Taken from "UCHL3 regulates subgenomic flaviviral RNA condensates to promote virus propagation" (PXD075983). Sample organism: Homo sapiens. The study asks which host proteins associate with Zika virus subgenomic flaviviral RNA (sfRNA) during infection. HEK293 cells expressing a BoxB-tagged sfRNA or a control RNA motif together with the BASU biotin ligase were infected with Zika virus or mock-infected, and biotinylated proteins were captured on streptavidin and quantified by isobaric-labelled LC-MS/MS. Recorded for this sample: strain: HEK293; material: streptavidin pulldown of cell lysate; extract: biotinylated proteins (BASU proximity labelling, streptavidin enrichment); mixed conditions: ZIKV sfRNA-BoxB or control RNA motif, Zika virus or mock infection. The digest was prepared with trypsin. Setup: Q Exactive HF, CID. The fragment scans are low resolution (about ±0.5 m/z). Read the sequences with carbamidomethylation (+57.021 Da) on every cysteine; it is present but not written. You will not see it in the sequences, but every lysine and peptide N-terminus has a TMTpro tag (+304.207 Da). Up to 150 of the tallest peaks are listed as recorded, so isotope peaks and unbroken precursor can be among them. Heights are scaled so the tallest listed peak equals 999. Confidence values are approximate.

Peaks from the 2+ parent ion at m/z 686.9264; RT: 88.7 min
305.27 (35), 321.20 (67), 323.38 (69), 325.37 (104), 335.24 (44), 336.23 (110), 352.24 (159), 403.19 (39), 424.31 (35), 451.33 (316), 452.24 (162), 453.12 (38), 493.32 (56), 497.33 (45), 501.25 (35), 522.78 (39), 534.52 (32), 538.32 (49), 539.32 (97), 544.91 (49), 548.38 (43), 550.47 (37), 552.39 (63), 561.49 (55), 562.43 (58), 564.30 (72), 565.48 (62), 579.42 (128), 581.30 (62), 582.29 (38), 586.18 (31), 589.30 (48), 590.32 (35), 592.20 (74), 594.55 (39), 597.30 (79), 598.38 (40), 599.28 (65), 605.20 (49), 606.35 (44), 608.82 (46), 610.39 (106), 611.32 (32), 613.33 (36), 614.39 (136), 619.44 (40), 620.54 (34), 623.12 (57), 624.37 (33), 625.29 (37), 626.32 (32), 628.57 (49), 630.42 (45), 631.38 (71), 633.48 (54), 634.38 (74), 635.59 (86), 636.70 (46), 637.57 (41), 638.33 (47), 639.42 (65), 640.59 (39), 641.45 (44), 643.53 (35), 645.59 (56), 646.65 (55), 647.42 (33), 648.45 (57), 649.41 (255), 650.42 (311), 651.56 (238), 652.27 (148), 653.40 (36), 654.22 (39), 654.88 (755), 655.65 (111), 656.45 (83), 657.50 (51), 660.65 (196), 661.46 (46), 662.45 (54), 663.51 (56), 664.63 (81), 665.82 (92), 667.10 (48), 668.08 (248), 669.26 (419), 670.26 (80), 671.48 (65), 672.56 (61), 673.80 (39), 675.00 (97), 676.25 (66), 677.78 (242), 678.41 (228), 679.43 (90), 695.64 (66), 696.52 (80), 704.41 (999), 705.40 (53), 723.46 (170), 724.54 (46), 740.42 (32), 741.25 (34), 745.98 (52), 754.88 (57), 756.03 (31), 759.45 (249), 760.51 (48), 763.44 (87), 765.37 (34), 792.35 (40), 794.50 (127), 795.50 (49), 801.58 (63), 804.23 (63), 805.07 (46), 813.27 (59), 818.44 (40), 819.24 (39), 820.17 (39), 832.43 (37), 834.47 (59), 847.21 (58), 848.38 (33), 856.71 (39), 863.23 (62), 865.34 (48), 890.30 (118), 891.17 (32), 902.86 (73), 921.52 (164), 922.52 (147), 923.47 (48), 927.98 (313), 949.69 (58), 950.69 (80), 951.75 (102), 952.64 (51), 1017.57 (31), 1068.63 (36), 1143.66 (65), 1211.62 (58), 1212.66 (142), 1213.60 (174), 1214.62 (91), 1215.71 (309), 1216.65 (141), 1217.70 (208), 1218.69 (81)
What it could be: {"FSAIAQK": 0.99}
Elemental formula: C51[13C]14H107N11[15N]4O16; Explained intensity: 15%; Cleavages seen: 6 of 6; Source protein: Kinesin-like protein KIF20B (KIF20B, Q96Q89); Organism: Homo sapiens; Observed mass: 1371.838 Da
Fragment matches: {"424.31": "a1", "451.33": "y1", "452.24": "b1", "453.12": "b1 13C", "539.32": "b2", "579.42": "y2", "610.39": "b3", "611.32": "b3 13C", "650.42": "y3", "677.78": "precursor-H2O²⁺", "723.46": "b4", "724.54": "b4 13C", "763.44": "y4", "794.50": "b5", "795.50": "b5 13C", "921.52": "y6"}